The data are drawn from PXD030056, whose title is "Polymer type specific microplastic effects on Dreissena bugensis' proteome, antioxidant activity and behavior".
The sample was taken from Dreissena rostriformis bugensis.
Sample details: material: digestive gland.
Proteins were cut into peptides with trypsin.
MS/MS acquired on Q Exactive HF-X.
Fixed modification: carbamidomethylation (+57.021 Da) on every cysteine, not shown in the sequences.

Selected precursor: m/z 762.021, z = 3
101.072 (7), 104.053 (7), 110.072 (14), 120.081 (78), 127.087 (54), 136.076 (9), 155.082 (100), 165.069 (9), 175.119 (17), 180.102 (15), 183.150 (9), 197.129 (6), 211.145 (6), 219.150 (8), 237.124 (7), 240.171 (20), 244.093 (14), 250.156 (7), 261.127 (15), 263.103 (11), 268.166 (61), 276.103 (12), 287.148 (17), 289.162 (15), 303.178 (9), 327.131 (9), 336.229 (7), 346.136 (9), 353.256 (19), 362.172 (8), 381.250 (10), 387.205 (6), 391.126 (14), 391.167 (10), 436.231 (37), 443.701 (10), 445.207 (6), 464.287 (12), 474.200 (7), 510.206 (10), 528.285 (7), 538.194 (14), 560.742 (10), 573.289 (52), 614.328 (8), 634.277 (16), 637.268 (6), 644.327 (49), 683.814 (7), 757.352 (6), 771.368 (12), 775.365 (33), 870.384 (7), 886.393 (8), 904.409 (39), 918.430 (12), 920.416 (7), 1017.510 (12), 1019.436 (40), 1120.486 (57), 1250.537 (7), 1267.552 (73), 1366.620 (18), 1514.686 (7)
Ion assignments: 175.119 -> y1 +R, 289.162 -> y2 +N, 436.231 -> y3 +F, 573.289 -> y4 +H, 287.148 -> y4^2, 644.327 -> y5 +A, 775.365 -> y6 +M, 904.409 -> y7 +E, 1019.436 -> y8 +D, 1120.486 -> y9 +T, 560.742 -> y9^2, 1267.552 -> y10 +F, 634.277 -> y10^2, 1366.620 -> y11 +V, 683.814 -> y11^2, 757.352 -> y12^2 +F, 155.082 -> b2 +GP, 268.166 -> b3 +L, 381.250 -> b4 +L, 528.285 -> b5 +M[Oxidation], 771.368 -> b7 +QD, 1017.510 -> b9 +FV, 886.393 -> y7-18, 443.701 -> y7-18^2, 870.384 -> y14-17^2, 250.156 -> b3-18, 464.287 -> b5-64, 127.087 -> a2, 240.171 -> a3, 353.256 -> a4, 183.150 -> internal PL-28, 211.145 -> internal PL, 244.093 -> internal QD, 261.127 -> internal LM[Oxidation], 263.103 -> internal DF, 276.103 -> internal M[Oxidation]Q, 362.172 -> internal DFV, 391.126 -> internal M[Oxidation]QD, 538.194 -> internal M[Oxidation]QDF, 101.072 -> immonium Q, 104.053 -> immonium M, 110.072 -> immonium H, 120.081 -> immonium F
First choice: GPLLM[Oxidation]QDFVFTDEMAHFNR
Assignment confidence: 99%
Alternative assignments: none
PTMs: oxidation on M5
Monoisotopic mass: 2283.0453 Da
Explained intensity: 86%
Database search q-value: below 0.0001
From protein: Catalase (DPMN_042143, A0A9D4HWP6)
Location: 45-63
Order not fixed by the main ion series: G1-P2, Q6-D7